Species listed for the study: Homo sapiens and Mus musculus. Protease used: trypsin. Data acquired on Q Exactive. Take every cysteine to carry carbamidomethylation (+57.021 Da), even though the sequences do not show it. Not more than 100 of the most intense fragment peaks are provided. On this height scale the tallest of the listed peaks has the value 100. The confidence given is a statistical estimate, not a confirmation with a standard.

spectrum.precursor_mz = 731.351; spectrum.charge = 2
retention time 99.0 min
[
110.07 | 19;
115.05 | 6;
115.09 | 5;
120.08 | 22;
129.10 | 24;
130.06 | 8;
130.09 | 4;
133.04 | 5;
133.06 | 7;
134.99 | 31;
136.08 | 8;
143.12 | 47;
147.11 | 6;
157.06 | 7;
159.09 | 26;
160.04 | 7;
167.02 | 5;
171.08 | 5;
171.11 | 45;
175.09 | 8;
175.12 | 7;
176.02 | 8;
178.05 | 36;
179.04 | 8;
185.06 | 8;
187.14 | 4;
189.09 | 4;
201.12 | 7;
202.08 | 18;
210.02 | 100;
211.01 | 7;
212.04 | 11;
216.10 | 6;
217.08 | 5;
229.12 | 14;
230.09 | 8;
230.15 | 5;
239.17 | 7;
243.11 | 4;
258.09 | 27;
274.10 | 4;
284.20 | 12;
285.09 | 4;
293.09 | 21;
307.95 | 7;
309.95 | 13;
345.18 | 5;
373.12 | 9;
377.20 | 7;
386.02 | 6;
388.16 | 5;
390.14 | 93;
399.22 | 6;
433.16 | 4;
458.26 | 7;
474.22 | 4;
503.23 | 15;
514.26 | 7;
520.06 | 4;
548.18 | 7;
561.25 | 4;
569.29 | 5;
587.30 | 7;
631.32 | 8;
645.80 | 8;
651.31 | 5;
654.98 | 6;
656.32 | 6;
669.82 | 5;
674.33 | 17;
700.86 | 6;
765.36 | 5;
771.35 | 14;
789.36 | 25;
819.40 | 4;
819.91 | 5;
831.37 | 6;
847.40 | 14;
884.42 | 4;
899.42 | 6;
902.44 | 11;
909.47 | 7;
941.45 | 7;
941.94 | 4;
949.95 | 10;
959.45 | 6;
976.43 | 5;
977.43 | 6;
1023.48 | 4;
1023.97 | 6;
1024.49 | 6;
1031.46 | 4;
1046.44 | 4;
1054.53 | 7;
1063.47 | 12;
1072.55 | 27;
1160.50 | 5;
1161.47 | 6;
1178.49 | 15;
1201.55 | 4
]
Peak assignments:
ion	m/z
y1 +N	133.06
y2 +C	293.09
y3 +P	390.14
y4 +L	503.23
y5 +K	631.32
y10	1178.49
b2 +GL	171.11
b3 +L	284.20
b8	831.37
b10 +KL	1072.55
y1-H2O	115.05
y3-NH3	373.12
y10-NH3	1161.47
b9-H2O	941.45
b10-H2O	1054.53
a2	143.12
C(cam) immonium	133.04
Putative IDs: {"GLLESEDSKLPCN": "98%"}
PTMs: only the fixed ones; Calculated mass: 1460.6817 Da; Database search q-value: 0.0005; Peptide ends: one end was not made by the enzyme